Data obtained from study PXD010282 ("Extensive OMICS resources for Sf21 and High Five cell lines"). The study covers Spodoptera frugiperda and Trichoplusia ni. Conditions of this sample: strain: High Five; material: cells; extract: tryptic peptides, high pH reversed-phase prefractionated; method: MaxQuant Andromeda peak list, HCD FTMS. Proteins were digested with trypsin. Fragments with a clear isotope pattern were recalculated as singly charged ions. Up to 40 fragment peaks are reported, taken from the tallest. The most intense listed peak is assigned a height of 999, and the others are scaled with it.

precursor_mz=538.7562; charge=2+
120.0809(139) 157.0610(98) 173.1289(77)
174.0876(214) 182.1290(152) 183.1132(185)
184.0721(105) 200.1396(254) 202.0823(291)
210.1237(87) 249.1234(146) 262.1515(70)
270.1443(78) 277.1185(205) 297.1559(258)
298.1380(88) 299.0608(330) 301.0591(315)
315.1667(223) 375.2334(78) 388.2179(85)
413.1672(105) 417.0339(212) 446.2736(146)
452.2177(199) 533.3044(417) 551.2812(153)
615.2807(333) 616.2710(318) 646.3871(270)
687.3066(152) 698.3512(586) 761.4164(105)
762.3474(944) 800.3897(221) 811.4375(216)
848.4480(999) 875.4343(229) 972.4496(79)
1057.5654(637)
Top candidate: NSIFYSM(+15.99)AK, 50%; alternatively NSLFYSM(+15.99)AK, 50%
Neutral mass: 1075.498 Da
Fragment assignments for the first candidate: y4 at 452.2177; y5 at 615.2807; y6 at 762.3474; y7 at 875.4343; b2 at 202.0823; b3 at 315.1667; y2-18 at 200.1396; y4-64 at 388.2179; y5-64 at 551.2812; y6-64 at 698.3512; y7-64 at 811.4375; b2-18 at 184.0721; b3-18 at 297.1559; b3-17 at 298.1380; a2 at 174.0876; imm. F at 120.0809